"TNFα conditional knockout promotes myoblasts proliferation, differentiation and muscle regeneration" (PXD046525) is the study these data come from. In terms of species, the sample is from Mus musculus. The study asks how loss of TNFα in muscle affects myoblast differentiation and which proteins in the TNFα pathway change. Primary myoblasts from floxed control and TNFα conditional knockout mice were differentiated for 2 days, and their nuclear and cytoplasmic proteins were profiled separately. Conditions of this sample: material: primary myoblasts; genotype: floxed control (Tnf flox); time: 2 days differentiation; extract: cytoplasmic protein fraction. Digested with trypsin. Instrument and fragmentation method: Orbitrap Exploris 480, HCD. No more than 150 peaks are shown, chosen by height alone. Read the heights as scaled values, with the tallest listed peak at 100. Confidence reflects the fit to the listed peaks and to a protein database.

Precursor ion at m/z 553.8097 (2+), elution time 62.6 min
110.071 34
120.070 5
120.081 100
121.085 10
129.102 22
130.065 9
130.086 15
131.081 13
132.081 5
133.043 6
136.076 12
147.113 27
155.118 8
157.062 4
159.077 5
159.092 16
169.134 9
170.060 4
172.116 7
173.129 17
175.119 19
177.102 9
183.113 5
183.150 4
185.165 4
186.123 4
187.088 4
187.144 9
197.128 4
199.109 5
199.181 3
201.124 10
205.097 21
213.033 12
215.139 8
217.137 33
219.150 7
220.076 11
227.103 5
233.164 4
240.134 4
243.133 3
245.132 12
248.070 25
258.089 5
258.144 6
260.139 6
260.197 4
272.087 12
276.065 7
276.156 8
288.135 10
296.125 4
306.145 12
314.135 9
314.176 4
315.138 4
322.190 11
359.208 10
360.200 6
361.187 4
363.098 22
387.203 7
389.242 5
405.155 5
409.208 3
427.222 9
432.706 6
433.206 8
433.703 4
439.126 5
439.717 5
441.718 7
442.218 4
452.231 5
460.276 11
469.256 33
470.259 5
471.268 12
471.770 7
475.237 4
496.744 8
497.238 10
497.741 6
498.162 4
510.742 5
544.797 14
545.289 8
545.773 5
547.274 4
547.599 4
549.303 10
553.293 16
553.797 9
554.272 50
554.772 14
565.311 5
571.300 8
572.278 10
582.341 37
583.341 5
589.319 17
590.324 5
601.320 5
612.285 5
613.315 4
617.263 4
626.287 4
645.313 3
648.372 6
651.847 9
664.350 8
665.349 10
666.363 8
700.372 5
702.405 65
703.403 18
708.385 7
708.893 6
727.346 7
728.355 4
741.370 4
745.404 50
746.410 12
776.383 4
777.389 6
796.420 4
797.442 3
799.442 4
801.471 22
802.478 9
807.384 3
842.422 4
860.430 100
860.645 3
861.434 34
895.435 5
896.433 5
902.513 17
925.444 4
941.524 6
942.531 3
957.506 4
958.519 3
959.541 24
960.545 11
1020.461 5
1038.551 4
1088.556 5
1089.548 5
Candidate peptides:
#1 FGTVLEALEK | confident
Modifications: none
Chemical formula: C51H83N11O16
Monoisotopic mass: 1105.6019 Da
Precursor error: +2.6 ppm
Share of listed intensity explained: 31%
Cleavages seen: 9 of 9
From protein: Coiled-coil and C2 domain-containing protein 1B (Cc2d1b, Q8BRN9)
Protein positions: 313-322
Fragment annotation: [(147.113, "y1"), (276.156, "y2"), (389.242, "y3"), (460.276, "y4"), (589.319, "y5"), (702.405, "y6"), (801.471, "y7"), (902.513, "y8"), (959.541, "y9"), (205.097, "b2"), (306.145, "b3"), (129.102, "y1-H2O"), (130.086, "y1-NH3"), (258.144, "y2-H2O"), (941.524, "y9-H2O"), (471.268, "y9-H2O++"), (187.088, "b2-H2O"), (288.135, "b3-H2O"), (387.203, "b4-H2O"), (700.372, "b7-H2O"), (177.102, "a2"), (544.797, "precursor-H2O++"), (545.289, "precursor-NH3++"), (120.081, "Imm-F"), (121.085, "Imm-F iso1"), (471.770, "y9-H2O++ iso1"), (590.324, "y5 iso1"), (703.403, "y6 iso1"), (802.478, "y7 iso1"), (942.531, "y9-H2O iso1"), (960.545, "y9 iso1")]
Apparently also in the isolation window: SC[Carbamidomethyl]DYLFFR [z=2] - y1 175.119, b2 248.070, y2 322.190, b3 363.098, y3 469.256, y4 582.341, y5 745.404, y6 860.430, y7 1020.461